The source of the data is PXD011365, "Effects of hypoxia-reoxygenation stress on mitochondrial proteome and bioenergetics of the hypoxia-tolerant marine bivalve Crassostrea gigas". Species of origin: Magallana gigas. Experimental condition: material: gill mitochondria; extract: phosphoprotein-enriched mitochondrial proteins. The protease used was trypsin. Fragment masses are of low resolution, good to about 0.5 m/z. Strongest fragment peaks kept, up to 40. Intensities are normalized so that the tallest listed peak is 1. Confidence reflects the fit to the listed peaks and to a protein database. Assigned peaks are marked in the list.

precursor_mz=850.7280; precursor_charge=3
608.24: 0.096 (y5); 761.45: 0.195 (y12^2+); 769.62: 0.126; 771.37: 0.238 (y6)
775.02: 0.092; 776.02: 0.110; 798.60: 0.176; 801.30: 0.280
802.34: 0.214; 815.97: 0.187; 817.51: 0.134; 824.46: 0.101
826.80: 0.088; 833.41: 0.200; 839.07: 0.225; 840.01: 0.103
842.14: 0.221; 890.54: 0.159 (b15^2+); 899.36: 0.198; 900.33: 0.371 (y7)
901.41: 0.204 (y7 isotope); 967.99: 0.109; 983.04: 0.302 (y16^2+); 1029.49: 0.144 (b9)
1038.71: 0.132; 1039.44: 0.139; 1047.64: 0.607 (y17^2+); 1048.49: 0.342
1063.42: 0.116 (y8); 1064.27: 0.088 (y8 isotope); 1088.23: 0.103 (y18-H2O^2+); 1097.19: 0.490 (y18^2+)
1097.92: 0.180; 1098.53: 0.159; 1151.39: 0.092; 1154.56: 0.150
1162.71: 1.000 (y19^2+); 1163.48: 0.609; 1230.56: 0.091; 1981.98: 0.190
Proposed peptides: {"ILMVETENVKDQSYEYSDQMK": "confident, 99%"}
Elemental formula: C109H172N26O40S2; Precursor error: -1.7 ppm; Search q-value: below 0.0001; Residues whose order the peaks leave open: T6-V9, K10-S13, S17-K21